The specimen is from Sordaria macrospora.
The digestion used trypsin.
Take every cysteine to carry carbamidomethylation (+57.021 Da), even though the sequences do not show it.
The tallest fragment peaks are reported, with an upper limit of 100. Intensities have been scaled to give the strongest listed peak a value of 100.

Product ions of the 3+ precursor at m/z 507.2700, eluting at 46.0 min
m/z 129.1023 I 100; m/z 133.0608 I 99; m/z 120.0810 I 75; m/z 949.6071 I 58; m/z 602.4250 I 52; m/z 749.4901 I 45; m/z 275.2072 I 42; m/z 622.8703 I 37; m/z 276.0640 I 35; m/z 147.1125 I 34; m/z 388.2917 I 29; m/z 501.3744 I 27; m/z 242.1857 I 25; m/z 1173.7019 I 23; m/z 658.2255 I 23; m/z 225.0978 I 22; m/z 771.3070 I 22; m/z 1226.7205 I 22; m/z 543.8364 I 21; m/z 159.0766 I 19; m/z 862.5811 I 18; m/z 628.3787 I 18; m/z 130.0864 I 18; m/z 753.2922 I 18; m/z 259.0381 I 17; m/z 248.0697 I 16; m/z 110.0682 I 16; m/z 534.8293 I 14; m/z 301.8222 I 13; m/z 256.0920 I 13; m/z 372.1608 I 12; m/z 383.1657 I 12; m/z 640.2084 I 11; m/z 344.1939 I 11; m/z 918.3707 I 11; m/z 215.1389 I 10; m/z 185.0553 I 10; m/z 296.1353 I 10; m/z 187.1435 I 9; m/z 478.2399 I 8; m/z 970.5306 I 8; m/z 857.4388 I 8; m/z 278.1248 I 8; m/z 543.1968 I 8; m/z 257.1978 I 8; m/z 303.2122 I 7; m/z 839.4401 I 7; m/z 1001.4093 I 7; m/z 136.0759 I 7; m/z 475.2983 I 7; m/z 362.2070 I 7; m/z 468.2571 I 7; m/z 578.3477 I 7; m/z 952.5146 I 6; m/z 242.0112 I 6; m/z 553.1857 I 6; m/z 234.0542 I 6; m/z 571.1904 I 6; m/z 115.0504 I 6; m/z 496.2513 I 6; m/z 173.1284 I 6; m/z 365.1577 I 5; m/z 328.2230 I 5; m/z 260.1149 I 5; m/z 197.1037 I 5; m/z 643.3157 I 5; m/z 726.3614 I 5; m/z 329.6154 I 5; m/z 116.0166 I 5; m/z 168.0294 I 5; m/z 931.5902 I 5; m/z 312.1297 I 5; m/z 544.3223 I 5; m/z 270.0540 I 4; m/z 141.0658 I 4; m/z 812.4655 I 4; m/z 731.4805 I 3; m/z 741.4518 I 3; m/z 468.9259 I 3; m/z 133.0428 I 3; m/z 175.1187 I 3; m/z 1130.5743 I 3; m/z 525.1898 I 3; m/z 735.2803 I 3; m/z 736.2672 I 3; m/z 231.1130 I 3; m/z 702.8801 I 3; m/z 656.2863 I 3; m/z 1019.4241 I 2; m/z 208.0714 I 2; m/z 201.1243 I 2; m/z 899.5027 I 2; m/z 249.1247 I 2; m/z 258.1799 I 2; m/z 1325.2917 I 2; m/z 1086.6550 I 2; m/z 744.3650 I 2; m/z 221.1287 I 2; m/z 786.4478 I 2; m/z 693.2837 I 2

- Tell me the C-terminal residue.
  It is lysine (K).

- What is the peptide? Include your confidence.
  DCASHSLFTLLKK, probability 0.99

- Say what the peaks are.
  147.1125 → y1
275.2072 → y2
388.2917 → y3
501.3744 → y4
602.4250 → y5
749.4901 → y6
862.5811 → y7
949.6071 → y8
1086.6550 → y9
543.8364 → y9++
1173.7019 → y10
622.8703 → y11++
702.8801 → y12++
468.9259 → y12+++
276.0640 → b2
571.1904 → b5
658.2255 → b6
329.6154 → b6++
771.3070 → b7
918.3707 → b8
1019.4241 → b9
129.1023 → y1-H2O
130.0864 → y1-NH3
257.1978 → y2-H2O
258.1799 → y2-NH3
731.4805 → y6-H2O
931.5902 → y8-H2O
534.8293 → y9-H2O++
578.3477 → y10-H2O++
1226.7205 → y11-H2O
553.1857 → b5-H2O
640.2084 → b6-H2O
753.2922 → b7-H2O
1001.4093 → b9-H2O
248.0697 → a2
543.1968 → a5
141.0658 → internal AS-H2O
159.0766 → internal AS
173.1284 → internal SL-CO
187.1435 → internal TL-CO
197.1037 → internal SH-CO
201.1243 → internal SL
215.1389 → internal TL
221.1287 → internal FT-CO
225.0978 → internal SH
231.1130 → internal FT-H2O
242.1857 → internal LK
249.1247 → internal FT
278.1248 → internal ASH-H2O
296.1353 → internal ASH
312.1297 → internal SHS
328.2230 → internal TLL
344.1939 → internal LFT-H2O
362.2070 → internal LFT
383.1657 → internal ASHS
120.0810 → immonium F
133.0428 → immonium C(cam)